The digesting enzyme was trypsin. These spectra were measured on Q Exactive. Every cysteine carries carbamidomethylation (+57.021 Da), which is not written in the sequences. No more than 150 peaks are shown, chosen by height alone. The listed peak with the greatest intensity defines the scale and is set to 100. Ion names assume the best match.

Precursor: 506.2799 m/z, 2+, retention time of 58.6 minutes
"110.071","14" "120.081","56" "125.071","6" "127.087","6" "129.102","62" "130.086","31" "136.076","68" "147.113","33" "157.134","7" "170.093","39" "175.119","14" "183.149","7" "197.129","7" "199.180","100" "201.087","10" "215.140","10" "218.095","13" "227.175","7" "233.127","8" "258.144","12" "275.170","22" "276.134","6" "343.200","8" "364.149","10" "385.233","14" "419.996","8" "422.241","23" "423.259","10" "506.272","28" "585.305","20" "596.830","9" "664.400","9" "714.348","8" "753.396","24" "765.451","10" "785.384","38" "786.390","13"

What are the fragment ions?
147.11 y1, 275.17 y2, 422.24 y3, 585.31 y4, 714.35 y5, 785.38 y6, 227.18 b2, 129.10 y1-H2O, 130.09 y1-NH3, 258.14 y2-NH3, 199.18 a2, 201.09 int. AE, 276.13 int. FQ, 364.15 int. AEY, 120.08 imm. F, 136.08 imm. Y, 786.39 y6 iso1

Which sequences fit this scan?
#1 LIAEYFQK (99%)

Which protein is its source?
ABC1 atypical kinase-like domain-containing protein (A0A3Q7HCZ4), residues 311 to 318.